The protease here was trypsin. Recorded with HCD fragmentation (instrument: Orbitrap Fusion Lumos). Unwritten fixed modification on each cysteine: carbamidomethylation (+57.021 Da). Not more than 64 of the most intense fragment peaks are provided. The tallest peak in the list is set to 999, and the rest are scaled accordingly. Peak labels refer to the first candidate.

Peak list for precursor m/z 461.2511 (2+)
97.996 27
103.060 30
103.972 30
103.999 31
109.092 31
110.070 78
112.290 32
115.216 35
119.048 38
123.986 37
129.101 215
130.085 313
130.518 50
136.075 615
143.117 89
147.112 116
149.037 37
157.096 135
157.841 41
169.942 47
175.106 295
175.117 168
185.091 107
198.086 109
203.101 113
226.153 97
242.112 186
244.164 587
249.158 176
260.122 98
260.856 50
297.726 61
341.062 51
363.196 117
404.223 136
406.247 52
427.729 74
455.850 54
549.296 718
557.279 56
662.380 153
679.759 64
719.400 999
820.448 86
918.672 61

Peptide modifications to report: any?
No.

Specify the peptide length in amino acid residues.
A total of 9 residues.

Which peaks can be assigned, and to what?
- a2, 175.106
- y1, 175.117
- b2-H2O, 185.091
- b2, 203.101
- b3-H2O, 242.112
- b3, 260.122
- y3, 363.196
- y5, 549.296
- y6, 662.380
- y7, 719.400
- y8, 820.448

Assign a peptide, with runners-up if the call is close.
TTGISVSTR [0.99]